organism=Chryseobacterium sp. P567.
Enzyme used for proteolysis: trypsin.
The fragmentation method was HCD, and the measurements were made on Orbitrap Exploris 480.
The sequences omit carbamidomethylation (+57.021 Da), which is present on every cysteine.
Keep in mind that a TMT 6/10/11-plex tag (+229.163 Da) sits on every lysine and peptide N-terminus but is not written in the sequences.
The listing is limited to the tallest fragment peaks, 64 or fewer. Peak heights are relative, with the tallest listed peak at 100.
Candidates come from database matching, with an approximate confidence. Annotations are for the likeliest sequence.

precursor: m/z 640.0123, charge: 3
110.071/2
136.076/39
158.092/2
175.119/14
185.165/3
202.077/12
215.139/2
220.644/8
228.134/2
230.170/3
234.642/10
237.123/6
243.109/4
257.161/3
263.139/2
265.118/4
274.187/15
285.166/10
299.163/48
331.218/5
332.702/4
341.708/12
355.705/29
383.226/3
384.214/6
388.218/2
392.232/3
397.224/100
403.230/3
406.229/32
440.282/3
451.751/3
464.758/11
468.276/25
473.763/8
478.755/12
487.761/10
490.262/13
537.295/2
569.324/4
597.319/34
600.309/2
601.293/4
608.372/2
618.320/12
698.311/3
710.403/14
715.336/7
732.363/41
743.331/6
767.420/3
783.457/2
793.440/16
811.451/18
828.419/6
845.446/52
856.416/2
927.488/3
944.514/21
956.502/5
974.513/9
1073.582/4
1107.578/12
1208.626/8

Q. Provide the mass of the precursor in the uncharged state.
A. 1917.015 Da, found by subtracting 1.00728 from the m/z and multiplying the difference by 3.

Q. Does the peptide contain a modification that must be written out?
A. Modifications to report: none.

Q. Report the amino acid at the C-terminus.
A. That is arginine (R).

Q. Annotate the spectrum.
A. y1 = 175.119, y2 = 274.187, y3 = 403.230, y4 = 490.262, y5 = 618.320, y6 = 732.363, y7 = 845.446, y8 = 944.514, y9 = 1107.578, y10 = 1208.626, b1 = 331.218, b2 = 468.276, b2^2+ = 234.642, b3 = 597.319, b3^2+ = 299.163, b4 = 710.403, b4^2+ = 355.705, b5 = 811.451, b5^2+ = 406.229, b6 = 974.513, b6^2+ = 487.761, b7 = 1073.582, b7^2+ = 537.295, y1-17 = 158.092, y2-17 = 257.161, y4-17^2+ = 237.123, y5-18 = 600.309, y5-17 = 601.293, y6-17 = 715.336, y7-17 = 828.419, y8-17 = 927.488, b5-18 = 793.440, b5-18^2+ = 397.224, b6-18 = 956.502, b6-18^2+ = 478.755, a2 = 440.282, a3 = 569.324, a5 = 783.457, internal-LT = 215.139, internal-LN = 228.134, internal-NQ = 243.109, internal-YV = 263.139, internal-TY = 265.118, imm H = 110.071, imm Y = 136.076, tag ion = 230.170

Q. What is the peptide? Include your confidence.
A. THELTYVLNQSEVR
Probability: 0.99

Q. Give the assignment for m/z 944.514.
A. It is y8 at m/z 944.514: the last 8 residues (VLNQSEVR), charge 1+.